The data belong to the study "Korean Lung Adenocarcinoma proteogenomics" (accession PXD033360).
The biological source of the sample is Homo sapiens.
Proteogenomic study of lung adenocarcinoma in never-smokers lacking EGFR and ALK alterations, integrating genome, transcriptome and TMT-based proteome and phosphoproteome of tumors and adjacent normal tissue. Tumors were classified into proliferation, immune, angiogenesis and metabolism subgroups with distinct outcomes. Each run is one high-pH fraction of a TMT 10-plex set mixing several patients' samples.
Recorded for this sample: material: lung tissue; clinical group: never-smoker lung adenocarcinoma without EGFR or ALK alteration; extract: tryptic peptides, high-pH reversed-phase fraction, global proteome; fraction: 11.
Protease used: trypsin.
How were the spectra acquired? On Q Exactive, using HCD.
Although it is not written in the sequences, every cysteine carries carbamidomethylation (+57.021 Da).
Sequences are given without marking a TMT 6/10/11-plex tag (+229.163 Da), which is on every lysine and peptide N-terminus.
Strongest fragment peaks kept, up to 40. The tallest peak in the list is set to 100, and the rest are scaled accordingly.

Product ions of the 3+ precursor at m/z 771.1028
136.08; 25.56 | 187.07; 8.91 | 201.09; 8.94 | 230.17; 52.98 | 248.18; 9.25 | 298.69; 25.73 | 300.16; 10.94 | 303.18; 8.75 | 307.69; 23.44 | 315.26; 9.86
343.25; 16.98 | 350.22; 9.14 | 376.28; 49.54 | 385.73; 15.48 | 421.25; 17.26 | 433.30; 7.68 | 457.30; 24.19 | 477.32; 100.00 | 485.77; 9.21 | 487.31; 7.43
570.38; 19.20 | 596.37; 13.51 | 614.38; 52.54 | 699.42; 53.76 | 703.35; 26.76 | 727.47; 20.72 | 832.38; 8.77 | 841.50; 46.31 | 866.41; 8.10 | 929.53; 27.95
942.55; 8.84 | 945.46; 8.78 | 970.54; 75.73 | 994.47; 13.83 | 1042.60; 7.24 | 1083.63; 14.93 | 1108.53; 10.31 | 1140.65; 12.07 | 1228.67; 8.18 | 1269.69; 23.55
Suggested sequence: INLEAAELGEISDIHTK
Confidence: 99%
Chemical formula: C96[13C]8H173N23[15N]2O33
Explained intensity: 79%
Bond coverage: 14 of 16
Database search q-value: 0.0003
Protein: Serine/threonine-protein kinase TBK1 (TBK1, Q9UHD2)
Location: 488-504
Observed mass: 2310.287 Da
Order not shown by the fragments: S12-D13
Identified fragments: internal GE = 187.07, internal EA = 201.09, whole tag = 230.17, y3-H2O²⁺ = 298.69, internal ELG = 300.16, y3²⁺ = 307.69, a1 = 315.26, b1 = 343.25, y1 = 376.28, b2 = 457.30, y2 = 477.32, b3 = 570.38, y3-H2O = 596.37, y3 = 614.38, b4 = 699.42, y4 = 727.47, b6 = 841.50, y6 = 929.53, a7 = 942.55, b7 = 970.54, y7 = 1042.60, b8 = 1083.63, b9 = 1140.65, y9 = 1228.67, b10 = 1269.69